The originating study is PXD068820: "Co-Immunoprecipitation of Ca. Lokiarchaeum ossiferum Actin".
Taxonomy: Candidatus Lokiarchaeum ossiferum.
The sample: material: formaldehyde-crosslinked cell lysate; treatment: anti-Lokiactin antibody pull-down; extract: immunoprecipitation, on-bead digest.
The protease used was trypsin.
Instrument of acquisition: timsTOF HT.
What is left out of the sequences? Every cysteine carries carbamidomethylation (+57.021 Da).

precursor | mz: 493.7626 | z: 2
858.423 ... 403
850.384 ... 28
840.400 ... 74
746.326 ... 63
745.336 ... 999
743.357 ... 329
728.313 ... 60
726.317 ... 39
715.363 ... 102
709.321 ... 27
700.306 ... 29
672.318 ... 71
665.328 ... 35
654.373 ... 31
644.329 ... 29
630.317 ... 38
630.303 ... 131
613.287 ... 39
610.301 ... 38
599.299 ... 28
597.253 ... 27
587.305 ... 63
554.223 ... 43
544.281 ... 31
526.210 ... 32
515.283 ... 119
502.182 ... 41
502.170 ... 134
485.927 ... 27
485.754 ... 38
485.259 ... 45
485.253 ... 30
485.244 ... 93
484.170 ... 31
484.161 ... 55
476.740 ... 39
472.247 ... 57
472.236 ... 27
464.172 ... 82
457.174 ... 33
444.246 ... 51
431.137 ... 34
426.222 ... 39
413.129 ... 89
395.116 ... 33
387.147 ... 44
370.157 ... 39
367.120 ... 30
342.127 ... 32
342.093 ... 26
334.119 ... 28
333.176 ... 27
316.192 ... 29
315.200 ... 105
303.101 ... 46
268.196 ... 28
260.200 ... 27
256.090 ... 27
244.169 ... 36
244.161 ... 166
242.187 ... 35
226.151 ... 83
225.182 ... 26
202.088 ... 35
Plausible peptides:
- KLN[+0.9840]DAQ[+0.9840]APK (prob. 99%)
Mods: deamidation on N3 and deamidation on Q6 | Formula: C42H71N11O16 | Monoisotopic mass: 985.5080 Da | Mass error: +2.7 ppm | Bonds covered: 8 of 8 | Precursor neutral mass: 985.511 Da | Order not shown by the fragments: none
Peak labels:
858.423 ... 403 = y8
850.384 ... 28 = ?
840.400 ... 74 = b8
746.326 ... 63 = ?
745.336 ... 999 = y7
743.357 ... 329 = b7
728.313 ... 60 = y7-17
726.317 ... 39 = b7-17
715.363 ... 102 = a7
709.321 ... 27 = ?
700.306 ... 29 = ?
672.318 ... 71 = b6
665.328 ... 35 = ?
654.373 ... 31 = ?
644.329 ... 29 = a6
630.317 ... 38 = ?
630.303 ... 131 = y6
613.287 ... 39 = y6-17
610.301 ... 38 = ?
599.299 ... 28 = ?
597.253 ... 27 = ?
587.305 ... 63 = ?
554.223 ... 43 = ?
544.281 ... 31 = ?
526.210 ... 32 = ?
515.283 ... 119 = y5
502.182 ... 41 = ?
502.170 ... 134 = ?
485.927 ... 27 = ?
485.754 ... 38 = ?
485.259 ... 45 = ?
485.253 ... 30 = ?
485.244 ... 93 = precursor-17(2+)
484.170 ... 31 = ?
484.161 ... 55 = ?
476.740 ... 39 = ?
472.247 ... 57 = ?
472.236 ... 27 = b4
464.172 ... 82 = ?
457.174 ... 33 = ?
444.246 ... 51 = y4
431.137 ... 34 = ?
426.222 ... 39 = ?
413.129 ... 89 = ?
395.116 ... 33 = ?
387.147 ... 44 = ?
370.157 ... 39 = ?
367.120 ... 30 = ?
342.127 ... 32 = ?
342.093 ... 26 = ?
334.119 ... 28 = ?
333.176 ... 27 = ?
316.192 ... 29 = ?
315.200 ... 105 = y3
303.101 ... 46 = ?
268.196 ... 28 = ?
260.200 ... 27 = ?
256.090 ... 27 = ?
244.169 ... 36 = y2
244.161 ... 166 = ?
242.187 ... 35 = b2
226.151 ... 83 = ?
225.182 ... 26 = ?
202.088 ... 35 = ?